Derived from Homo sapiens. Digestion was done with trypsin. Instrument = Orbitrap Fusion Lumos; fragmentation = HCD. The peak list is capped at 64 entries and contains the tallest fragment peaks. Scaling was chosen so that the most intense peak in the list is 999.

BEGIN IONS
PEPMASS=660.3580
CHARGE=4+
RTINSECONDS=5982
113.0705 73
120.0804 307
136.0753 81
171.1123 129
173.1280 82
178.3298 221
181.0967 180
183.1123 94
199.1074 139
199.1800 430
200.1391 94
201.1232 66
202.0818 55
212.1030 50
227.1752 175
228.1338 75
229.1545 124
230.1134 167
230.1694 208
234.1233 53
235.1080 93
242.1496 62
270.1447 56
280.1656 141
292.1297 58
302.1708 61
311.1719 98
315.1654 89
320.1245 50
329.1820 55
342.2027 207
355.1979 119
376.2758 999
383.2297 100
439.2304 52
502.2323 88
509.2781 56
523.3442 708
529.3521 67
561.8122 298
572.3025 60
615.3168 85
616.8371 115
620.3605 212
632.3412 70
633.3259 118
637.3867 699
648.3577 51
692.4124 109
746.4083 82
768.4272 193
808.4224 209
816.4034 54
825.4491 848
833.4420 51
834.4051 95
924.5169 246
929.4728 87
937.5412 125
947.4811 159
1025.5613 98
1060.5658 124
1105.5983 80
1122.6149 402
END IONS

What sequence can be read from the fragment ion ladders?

For the precursor at m/z 660.3580 in charge state 4+, the neutral mass is 2637.403 Da.

y-ion ladder, read starting at the C-terminus, from H2O plus a proton (19.018):
y1 376.2758: +357.2580 = K(+229.16)
y2 523.3442: +147.0684 = F
y3 637.3867: +114.0425 = N
y4 768.4272: +131.0405 = M
y5 825.4491: +57.0219 = G
y6 924.5169: +99.0678 = V
y7 1025.5613: +101.0444 = T
y8 1122.6149: +97.0536 = P
MH+ - last y ion: 1515.80 = residues left unassigned

The b series goes from the N-terminus, and its starting value is a proton (1.007):
b2 227.1752: +226.1679 = maybe L/I + L/I
b3 342.2027: +115.0275 = D
b? 633.3259: +291.1232 = a gap consistent with Q + Y
b? 746.4083: +113.0824 = L/I
b? 833.4420: +87.0337 = S
b? 947.4811: +114.0391 = N
b? 1060.5658: +113.0847 = L/I

Joining the ladders at b 1060.5658 and y 1122.6149: 456.24 = residues left unassigned

What the steps support is (226.1679 Da)D(291.1232 Da)LSNL(456.24 Da)PTVGMNFK[+229.1629]; they leave the rest open. Read L as L or I.

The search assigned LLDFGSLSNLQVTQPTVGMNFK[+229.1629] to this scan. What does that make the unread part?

LL accounts for the 226.1679 gap (calc. 226.168).
FGS accounts for the 291.1232 gap (calc. 291.122).
QVTQ accounts for the 456.24 gap (calc. 456.233).
Its calculated mass is 2637.404 Da, and the precursor gives 2637.403.

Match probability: 99%
Fragment assignments: 376.2758 (y1); 523.3442 (y2); 637.3867 (y3); 768.4272 (y4); 825.4491 (y5); 924.5169 (y6); 1025.5613 (y7); 1122.6149 (y8); 561.8122 (y8^2); 227.1752 (b2); 342.2027 (b3); 633.3259 (b6); 746.4083 (b7); 833.4420 (b8); 947.4811 (b9); 1060.5658 (b10); 620.3605 (y3-17); 808.4224 (y5-17); 1105.5983 (y8-17); 616.8371 (y9-18^2); 615.3168 (b6-18); 929.4728 (b9-18); 199.1800 (a2); 171.1123 (internal PT-28); 173.1280 (internal SL-28); 181.0967 (internal PT-18); 183.1123 (internal SL-18); 199.1074 (internal PT); 200.1391 (internal NL-28); 201.1232 (internal SL); 202.0818 (internal SN); 212.1030 (internal TQ-18); 228.1338 (internal NL); 230.1134 (internal TQ); 242.1496 (internal LQ); 292.1297 (internal FGS); 311.1719 (internal QVT-18); 315.1654 (internal LSN); 320.1245 (internal DFG); 329.1820 (internal QVT); 355.1979 (internal PTVG); 120.0804 (immonium F); 230.1694 (intact tag)